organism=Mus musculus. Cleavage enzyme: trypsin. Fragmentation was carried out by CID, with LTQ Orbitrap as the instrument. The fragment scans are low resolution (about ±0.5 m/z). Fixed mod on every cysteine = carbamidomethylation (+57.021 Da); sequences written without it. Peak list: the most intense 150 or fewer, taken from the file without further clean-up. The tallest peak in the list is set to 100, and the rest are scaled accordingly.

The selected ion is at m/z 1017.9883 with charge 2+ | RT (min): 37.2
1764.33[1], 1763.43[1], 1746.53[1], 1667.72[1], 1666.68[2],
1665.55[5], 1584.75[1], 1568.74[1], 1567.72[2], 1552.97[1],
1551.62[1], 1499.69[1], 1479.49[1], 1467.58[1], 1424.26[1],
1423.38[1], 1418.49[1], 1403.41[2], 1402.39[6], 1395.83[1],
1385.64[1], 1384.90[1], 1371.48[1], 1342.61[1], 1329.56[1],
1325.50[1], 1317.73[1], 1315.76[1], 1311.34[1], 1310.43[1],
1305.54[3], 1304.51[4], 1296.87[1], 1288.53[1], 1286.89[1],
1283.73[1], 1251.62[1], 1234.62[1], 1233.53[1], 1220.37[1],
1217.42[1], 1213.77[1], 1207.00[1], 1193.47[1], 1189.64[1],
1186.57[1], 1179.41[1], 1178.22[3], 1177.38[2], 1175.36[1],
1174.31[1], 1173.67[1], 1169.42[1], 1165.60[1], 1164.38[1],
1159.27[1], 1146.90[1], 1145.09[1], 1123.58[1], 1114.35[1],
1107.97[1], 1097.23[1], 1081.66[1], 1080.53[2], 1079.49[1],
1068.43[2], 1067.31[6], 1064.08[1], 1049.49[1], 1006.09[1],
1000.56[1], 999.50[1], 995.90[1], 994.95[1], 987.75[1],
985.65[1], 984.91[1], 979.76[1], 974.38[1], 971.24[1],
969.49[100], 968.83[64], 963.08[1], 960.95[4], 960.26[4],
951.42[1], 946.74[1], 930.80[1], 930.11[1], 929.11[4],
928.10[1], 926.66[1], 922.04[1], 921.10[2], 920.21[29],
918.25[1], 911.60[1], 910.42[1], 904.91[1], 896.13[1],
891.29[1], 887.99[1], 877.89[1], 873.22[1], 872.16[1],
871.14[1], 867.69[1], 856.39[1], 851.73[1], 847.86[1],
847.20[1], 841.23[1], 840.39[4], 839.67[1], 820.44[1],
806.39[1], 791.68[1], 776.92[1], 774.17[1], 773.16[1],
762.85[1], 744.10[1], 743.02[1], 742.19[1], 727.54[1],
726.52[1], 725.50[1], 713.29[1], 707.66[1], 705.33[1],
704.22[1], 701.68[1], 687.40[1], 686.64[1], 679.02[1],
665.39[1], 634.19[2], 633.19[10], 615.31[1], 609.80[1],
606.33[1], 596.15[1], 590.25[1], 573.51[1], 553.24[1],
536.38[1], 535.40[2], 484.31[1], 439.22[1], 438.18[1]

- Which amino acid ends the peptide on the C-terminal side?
  Arginine [R].

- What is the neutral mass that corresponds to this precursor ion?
  Subtract 1.00728 from the m/z and multiply the result by 2: 2033.962 Da.

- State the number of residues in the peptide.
  It contains 17 residues.

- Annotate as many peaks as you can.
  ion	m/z
y(5)+	633.19
y(9)+	1067.31
b(7)+	840.39
y(5)-H3PO4+	535.40
b(12)-H3PO4+	1304.51
b(15)-H3PO4+	1665.55
precursor-H3PO4++	969.49
y(5)-H3PO4+ 13C	536.38
y(5)+ 13C	634.19
b(7)+ 13C	841.23
y(9)+ 13C	1068.43
b(12)-H3PO4+ 13C	1305.54
b(15)-H3PO4+ 13C	1666.68

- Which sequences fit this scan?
  ILQEKLDQPVS(+79.97)APPS(+79.97)PR
ID confidence: firm

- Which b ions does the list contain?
  b7.

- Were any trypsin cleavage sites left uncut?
  Missed after K5; count 1.